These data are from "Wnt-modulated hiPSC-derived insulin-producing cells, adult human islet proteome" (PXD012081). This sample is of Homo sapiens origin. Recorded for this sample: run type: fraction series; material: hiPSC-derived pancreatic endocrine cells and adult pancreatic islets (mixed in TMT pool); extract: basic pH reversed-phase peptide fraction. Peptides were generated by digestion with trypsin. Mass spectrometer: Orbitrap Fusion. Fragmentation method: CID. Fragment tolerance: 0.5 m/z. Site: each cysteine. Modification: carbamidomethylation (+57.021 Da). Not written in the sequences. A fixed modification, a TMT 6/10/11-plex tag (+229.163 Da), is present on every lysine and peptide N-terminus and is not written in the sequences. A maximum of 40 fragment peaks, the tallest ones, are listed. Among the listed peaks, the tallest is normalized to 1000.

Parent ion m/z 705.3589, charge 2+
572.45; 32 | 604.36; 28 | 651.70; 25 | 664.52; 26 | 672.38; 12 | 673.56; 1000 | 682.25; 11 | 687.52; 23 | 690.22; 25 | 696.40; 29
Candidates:
#1 MFGGP[Oxidation]GTASRPS, probability 25%
#2 M[Oxidation]FGGPGTASRPS, probability 25%
These differ only in where the modification sits.
Measured neutral mass: 1408.703 Da
Fragment assignments, assuming the first:
572.45; 32 "?" | 604.36; 28 "b4-H2O" | 651.70; 25 "?" | 664.52; 26 "?" | 672.38; 12 "?" | 673.56; 1000 "?" | 682.25; 11 "?" | 687.52; 23 "?" | 690.22; 25 "?" | 696.40; 29 "p-H2O++"